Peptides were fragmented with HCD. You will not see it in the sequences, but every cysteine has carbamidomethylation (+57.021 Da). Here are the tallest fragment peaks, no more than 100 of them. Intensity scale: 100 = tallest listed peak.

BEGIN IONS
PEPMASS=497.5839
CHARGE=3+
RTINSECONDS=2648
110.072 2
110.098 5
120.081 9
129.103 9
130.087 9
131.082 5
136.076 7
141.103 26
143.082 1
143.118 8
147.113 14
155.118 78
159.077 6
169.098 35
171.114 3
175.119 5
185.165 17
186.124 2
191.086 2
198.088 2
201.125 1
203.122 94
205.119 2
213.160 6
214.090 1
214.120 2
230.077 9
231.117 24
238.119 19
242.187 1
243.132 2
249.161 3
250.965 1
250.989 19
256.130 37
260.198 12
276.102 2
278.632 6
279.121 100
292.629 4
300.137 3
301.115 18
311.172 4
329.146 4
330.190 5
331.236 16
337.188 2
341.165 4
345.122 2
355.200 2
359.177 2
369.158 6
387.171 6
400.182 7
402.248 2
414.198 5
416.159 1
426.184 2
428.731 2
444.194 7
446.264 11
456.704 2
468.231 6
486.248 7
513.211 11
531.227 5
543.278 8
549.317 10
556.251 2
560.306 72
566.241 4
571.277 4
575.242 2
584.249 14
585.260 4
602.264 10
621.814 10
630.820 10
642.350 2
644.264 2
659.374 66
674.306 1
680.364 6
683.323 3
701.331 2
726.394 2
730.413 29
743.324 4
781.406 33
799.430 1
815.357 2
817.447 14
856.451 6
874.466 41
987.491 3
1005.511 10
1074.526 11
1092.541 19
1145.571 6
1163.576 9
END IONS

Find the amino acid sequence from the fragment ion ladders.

The uncharged mass of the precursor at m/z 497.5839 (3+) is 1489.730 Da.

y series, C-terminal residue first, counted from water plus a proton (19.018):
y1 147.113: +128.095 = K
y2 260.198: +113.085 = L/I
y3 331.236: +71.038 = A
y4 446.264: +115.028 = D
y5 560.306: +114.042 = N
y6 659.374: +99.068 = V
y7 730.413: +71.039 = A
y8 817.447: +87.034 = S
y9 874.466: +57.019 = G
y10 1005.511: +131.045 = M
y11 1092.541: +87.030 = S
y12 1163.576: +71.035 = A
Subtract the last y ion from the whole peptide (MH+): 327.16 = an open gap

b series read N-terminus first; origin at a proton (1.007):
b2 231.117: +230.110 = perhaps E + T, or M + V (order unknown)
b ion 674.306: +443.189 = an open gap

From b 231.117, y 1163.576 and the neutral mass: 97.05 = P

Result: [230.110 Da]PASMGSAVNDALK, incomplete where a mass is shown. L is written for L/I.

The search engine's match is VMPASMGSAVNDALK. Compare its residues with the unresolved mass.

VM weighs 230.109, for the gap of 230.110.
Whole peptide: calculated 1489.727 Da, measured 1489.730.

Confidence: 0.99
Matched peaks: 129.10 is y1-H2O; 130.09 is y1-NH3; 131.08 is int(AS-CO); 141.10 is int(PA-CO); 143.12 is int(AV-CO); 147.11 is y1; 159.08 is int(AS); 169.10 is int(PA); 171.11 is int(AV); 186.12 is int(VN-CO); 203.12 is a2; 214.12 is int(VN); 230.08 is int(ND); 231.12 is b2; 238.12 is int(PAS-H2O); 242.19 is y2-H2O; 256.13 is int(PAS); 260.20 is y2; 276.10 is int(SMG); 300.14 is int(MPA); 301.12 is int(NDA); 329.15 is int(VND); 330.19 is y6^2+; 331.24 is y3; 387.17 is int(MPAS); 400.18 is int(AVND); 414.20 is int(NDAL); 428.73 is y9-H2O^2+; 444.19 is int(PASMG); 446.26 is y4; 468.23 is b5-H2O; 531.23 is int(PASMGS); 543.28 is y5-NH3; 560.31 is y5; 621.81 is y13-H2O^2+; 630.82 is y13^2+; 642.35 is y6-NH3; 659.37 is y6; 674.31 is b7; 730.41 is y7; 743.32 is b8-H2O; 799.43 is y8-H2O; 817.45 is y8; 856.45 is y9-H2O; 874.47 is y9; 987.49 is y10-H2O; 1005.51 is y10; 1074.53 is y11-H2O; 1092.54 is y11; 1145.57 is y12-H2O; 1163.58 is y12